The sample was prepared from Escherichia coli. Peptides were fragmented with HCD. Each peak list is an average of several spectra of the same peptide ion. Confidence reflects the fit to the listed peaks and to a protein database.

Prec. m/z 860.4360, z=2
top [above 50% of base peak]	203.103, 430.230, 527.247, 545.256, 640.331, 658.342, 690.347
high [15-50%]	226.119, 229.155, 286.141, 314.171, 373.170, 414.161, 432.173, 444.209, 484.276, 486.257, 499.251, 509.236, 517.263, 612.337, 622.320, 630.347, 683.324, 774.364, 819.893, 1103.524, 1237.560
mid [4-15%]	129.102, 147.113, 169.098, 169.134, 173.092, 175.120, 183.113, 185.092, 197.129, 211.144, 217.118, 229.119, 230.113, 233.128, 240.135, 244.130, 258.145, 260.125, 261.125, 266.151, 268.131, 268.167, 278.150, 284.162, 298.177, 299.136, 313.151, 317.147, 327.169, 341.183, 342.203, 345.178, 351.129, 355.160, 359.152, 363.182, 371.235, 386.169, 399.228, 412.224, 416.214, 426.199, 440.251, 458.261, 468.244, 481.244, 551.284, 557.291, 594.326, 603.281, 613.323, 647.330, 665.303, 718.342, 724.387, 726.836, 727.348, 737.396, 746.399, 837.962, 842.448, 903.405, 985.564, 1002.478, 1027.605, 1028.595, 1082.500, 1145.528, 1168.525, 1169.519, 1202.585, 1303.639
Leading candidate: TTTLTVTVEPENATDK, fairly high
Formula: C72H122N18O30; Theoretical neutral mass: 1718.8574 Da; Backbone bonds with an ion: 8 of 15
Interpreted peaks: {"147.11": "y1", "774.36": "y7", "903.41": "y8", "1002.48": "y9", "1103.52": "y10", "1202.59": "y11", "1303.64": "y12", "203.10": "b2", "129.10": "y1-H2O", "244.13": "y2-H2O", "345.18": "y3-H2O", "416.21": "y4-H2O", "185.09": "b2-H2O", "286.14": "b3-H2O", "399.23": "b4-H2O"}